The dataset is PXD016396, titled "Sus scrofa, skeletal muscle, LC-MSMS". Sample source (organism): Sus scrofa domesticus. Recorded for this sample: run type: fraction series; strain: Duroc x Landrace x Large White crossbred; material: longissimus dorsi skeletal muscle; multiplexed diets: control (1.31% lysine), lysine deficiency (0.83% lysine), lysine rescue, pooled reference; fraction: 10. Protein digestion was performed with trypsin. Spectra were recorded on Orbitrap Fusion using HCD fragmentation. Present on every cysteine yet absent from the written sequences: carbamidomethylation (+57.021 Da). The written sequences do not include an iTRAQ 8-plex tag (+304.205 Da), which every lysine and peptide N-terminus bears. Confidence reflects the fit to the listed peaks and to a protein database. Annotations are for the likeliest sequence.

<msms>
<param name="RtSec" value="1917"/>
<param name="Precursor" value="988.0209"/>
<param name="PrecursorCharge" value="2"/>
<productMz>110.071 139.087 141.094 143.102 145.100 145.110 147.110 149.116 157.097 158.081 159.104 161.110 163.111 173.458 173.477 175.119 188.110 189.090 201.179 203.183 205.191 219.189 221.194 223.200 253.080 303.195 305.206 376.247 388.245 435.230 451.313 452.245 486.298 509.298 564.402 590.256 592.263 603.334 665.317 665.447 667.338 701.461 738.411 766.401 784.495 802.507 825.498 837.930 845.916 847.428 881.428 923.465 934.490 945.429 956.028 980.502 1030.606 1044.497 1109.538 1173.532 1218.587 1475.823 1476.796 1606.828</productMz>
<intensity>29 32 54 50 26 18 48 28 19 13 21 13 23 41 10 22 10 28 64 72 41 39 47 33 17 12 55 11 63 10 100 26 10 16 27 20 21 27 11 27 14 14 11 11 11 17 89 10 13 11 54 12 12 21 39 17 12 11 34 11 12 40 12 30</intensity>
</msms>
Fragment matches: y1 at 451.313, b5-CH4SO at 881.428, precursor-CH4SO^2 at 956.028, b7-CH4SO at 1109.538, immonium H at 110.071, y3 at 665.447, y2 at 564.402, b3-CH4SO at 603.334, b1 at 452.245, b5 at 945.429, y4 at 802.507, b6-CH4SO at 980.502, b3 at 667.338, y6 at 1030.606, b7 at 1173.532, b6 at 1044.497, b4-CH4SO at 766.401, y4-H2O at 784.495
Matches:
#1 M[+15.9949]TNYDVEHTIK 99%
Modifications: oxidation on M1
Chemical formula: C72[13C]14H139N21[15N]2O27S
Calculated mass: 1974.0342 Da
Intensity explained: 28%
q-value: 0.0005
Measured neutral mass: 1974.027 Da
Residues the ladder does not order: T2-N3, Y4-D5